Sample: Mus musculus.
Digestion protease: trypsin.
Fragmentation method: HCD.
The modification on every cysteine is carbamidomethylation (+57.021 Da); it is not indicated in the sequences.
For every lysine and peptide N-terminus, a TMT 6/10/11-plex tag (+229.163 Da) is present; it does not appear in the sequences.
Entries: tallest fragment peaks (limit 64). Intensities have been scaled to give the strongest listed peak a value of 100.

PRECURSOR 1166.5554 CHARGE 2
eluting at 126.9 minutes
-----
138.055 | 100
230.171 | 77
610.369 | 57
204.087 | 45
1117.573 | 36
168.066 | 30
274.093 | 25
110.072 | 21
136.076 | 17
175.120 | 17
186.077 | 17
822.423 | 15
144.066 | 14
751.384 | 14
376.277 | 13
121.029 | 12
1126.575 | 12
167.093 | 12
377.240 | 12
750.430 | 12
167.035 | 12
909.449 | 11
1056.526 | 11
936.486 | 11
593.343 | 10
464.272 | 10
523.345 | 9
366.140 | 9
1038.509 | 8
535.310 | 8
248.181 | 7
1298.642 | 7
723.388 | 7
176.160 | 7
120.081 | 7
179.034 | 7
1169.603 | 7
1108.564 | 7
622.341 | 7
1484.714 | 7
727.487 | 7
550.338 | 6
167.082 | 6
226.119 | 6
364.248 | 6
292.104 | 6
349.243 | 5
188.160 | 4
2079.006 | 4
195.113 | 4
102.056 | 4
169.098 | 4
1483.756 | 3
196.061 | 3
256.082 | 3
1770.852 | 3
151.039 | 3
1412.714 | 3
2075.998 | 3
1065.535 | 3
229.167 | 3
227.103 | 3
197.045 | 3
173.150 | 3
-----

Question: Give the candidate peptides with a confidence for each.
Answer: {"FSASEASFLEGEAS[Phospho]PPLGAR": "firm, 99%"}

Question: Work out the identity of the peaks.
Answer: 102.056 = immonium E, 120.081 = immonium F, 175.120 = y(1), 230.171 = cleaved tag, 349.243 = a(1), 377.240 = b(1), 464.272 = b(2), 535.310 = b(3), 593.343 = y(6)-NH3, 610.369 = y(6), 622.341 = b(4), 723.388 = a(5), 750.430 = y(8)-H3PO4, 751.384 = b(5), 822.423 = b(6), 909.449 = b(7), 936.486 = y(10)-H3PO4, 1038.509 = b(8)-H2O, 1056.526 = b(8), 1065.535 = y(11)-H3PO4, 1117.573 = p-H3PO4++, 1169.603 = b(9), 1298.642 = b(10), 1412.714 = y(14)-H3PO4, 1483.756 = y(15)-H3PO4, 1484.714 = b(12)

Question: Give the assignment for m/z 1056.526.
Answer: The peak at m/z 1056.526 is assigned to b(8), which represents the first 8 residues (FSASEASF), charge 1+.